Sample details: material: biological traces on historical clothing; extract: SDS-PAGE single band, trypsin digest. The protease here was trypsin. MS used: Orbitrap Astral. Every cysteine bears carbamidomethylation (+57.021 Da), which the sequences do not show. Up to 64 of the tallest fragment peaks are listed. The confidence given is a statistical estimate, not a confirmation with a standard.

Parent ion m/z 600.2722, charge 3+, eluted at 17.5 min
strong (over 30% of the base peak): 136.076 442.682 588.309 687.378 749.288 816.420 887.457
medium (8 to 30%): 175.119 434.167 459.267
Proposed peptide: DTDRM[Oxidation]NYAEVENGIR (0.99)
Molecular formula: C72H115N23O29S
Theoretical neutral mass: 1797.7952 Da
Error: -0.2 ppm
Bond coverage: 7 of 14
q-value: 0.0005
Stretches of unproven order: D1-N6, N12-I14
Peaks accounted for: y1 = 175.119, y4 = 459.267, y5 = 588.309, y6 = 687.378, y7 = 816.420, y8 = 887.457, b6 = 749.288, imm Y = 136.076